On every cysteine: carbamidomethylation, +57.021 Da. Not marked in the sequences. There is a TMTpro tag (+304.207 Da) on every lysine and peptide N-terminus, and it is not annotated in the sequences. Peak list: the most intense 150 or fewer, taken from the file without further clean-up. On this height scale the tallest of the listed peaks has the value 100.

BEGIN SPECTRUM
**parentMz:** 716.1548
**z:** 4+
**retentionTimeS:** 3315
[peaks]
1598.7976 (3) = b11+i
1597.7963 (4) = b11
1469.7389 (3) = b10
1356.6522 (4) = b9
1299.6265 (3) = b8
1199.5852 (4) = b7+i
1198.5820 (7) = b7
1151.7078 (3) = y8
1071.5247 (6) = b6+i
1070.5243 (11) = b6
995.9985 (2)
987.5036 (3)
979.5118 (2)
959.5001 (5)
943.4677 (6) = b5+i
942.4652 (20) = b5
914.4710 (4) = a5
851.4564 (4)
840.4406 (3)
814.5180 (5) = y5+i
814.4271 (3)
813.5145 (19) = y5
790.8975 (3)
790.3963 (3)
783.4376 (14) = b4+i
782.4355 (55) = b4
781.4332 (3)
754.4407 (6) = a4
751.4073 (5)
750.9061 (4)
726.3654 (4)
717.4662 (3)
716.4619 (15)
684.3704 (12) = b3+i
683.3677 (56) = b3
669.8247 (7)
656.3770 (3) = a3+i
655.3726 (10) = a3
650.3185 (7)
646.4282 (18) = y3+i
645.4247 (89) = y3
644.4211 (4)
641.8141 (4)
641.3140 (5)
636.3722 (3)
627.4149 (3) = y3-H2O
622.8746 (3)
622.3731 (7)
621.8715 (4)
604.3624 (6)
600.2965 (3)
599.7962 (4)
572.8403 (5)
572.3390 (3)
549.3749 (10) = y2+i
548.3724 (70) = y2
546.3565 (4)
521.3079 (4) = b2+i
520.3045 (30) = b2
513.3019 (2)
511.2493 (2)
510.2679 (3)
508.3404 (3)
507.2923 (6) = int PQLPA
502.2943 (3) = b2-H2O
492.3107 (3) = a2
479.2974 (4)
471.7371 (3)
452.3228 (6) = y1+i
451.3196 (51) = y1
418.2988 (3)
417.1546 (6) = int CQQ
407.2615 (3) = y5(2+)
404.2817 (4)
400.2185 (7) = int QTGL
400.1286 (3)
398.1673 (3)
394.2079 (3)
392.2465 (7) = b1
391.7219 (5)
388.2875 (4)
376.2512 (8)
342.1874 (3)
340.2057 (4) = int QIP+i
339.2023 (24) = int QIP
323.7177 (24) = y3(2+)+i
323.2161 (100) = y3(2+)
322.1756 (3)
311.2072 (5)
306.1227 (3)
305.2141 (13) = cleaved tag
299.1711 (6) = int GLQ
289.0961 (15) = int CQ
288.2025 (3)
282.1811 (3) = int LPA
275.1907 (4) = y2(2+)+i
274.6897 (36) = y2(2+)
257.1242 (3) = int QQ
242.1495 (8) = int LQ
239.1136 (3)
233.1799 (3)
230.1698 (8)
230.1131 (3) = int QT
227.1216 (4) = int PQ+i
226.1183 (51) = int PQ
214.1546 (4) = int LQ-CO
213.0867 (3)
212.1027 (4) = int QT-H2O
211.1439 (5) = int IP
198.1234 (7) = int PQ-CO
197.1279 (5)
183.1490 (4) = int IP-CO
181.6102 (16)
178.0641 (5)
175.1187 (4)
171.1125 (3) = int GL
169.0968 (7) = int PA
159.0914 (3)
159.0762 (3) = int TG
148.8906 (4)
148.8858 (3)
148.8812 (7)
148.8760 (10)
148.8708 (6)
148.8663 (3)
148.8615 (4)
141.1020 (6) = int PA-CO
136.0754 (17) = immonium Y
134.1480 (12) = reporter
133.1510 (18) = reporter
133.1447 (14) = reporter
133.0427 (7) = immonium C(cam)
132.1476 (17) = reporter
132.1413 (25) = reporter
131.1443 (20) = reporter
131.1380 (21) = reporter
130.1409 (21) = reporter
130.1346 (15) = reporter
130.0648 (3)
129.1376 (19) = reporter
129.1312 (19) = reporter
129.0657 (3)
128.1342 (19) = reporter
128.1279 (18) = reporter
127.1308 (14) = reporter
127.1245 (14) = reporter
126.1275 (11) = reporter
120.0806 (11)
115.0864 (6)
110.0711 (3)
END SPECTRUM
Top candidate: SQYVCQQTGLQIPQLPAPPK (very strong)
Molecular formula: C116[13C]14H211N29[15N]4O36S
Precursor error: +4.7 ppm
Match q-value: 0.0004
Source protein: MICOS complex subunit MIC13 (MICOS13, Q5XKP0)
Location: 56-75
Protein's organism: Homo sapiens

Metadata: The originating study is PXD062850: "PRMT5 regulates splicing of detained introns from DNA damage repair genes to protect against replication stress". The sample under study is from Homo sapiens. Sample details: material: Merkel cell carcinoma cells. Protease used: trypsin. Instrument: Orbitrap Eclipse; fragmentation: HCD.